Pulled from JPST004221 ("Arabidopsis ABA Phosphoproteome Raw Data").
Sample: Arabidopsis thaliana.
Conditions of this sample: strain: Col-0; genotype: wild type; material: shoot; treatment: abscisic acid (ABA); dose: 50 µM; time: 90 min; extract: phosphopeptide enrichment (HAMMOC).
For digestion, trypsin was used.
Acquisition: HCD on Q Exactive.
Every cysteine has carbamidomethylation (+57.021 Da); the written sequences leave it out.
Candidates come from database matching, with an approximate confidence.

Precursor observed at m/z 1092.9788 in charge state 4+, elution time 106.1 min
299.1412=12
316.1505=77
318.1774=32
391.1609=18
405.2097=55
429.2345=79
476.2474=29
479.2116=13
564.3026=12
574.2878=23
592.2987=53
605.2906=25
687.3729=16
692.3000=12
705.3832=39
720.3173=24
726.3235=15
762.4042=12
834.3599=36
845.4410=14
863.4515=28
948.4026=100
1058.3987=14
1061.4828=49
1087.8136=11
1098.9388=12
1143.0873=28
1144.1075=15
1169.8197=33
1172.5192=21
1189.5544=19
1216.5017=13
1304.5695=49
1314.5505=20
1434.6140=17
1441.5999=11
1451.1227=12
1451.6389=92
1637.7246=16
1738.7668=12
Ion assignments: 316.1505: b3; 318.1774: y3; 391.1609: FDQ internal; 405.2097: y4; 429.2345: b4; 476.2474: y5; 564.3026: a5; 574.2878: b5-H2O; 592.2987: b5; 605.2906: y6; 687.3729: b6-H2O; 705.3832: b6; 720.3173: y7; 726.3235: y13²⁺; 762.4042: b7; 834.3599: y8; 845.4410: b8-H2O; 863.4515: b8; 948.4026: y9; 1061.4828: y10; 1172.5192: y11-NH3; 1189.5544: y11; 1304.5695: y12; 1434.6140: y13-NH3; 1451.6389: y13
Best match: DSIIYLGTPDGPTCHTGEETCYYTSVFDQLNNDEASGNK
Estimated probability: 0.99
Modifications: only the fixed ones
Chemical formula: C185H274N48O71S2
Explained intensity: 80%
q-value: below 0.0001
Residues whose order the peaks leave open: D1-I3, P9-V26, G37-K39